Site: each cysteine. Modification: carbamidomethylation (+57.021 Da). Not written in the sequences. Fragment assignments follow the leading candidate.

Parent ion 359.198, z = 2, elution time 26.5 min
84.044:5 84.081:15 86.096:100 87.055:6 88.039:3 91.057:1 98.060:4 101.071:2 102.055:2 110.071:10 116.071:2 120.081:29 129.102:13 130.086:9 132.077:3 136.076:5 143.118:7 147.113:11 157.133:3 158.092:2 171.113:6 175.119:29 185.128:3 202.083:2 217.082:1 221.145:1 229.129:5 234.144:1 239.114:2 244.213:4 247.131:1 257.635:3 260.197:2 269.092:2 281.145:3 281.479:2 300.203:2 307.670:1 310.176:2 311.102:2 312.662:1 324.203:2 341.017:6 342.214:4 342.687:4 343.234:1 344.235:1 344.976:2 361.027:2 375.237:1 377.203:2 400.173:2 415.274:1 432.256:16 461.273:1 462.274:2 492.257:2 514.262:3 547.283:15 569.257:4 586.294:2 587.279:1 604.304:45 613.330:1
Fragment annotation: y1 +R at 175.119 | y3 +SI at 375.237 | y4 +G at 432.256 | y5 +D at 547.283 | y6 +G at 604.304 | b2 +LG at 171.113 | y1-NH3 at 158.092 | y6-H2O at 586.294 | y6-NH3 at 587.279 | a2 at 143.118 | immonium L/I at 86.096 | immonium D at 88.039
Putative peptide: LGDGSIR [99%]
PTMs: none
Molecular formula: C29H52N10O11
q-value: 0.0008
Residues whose order the peaks leave open: S5-I6

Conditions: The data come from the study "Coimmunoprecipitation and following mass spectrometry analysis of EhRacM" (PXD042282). The origin of the sample is Entamoeba histolytica HM-1:IMSS. Experimental condition: strain: HM-1:IMSS; material: trophozoites; genotype: empty vector (pEhEx-HA mock); treatment: DSP crosslinking; medium: BIS medium; extract: anti-HA co-immunoprecipitation eluate. Digestion protease: trypsin. Acquisition was done on Orbitrap Fusion Lumos.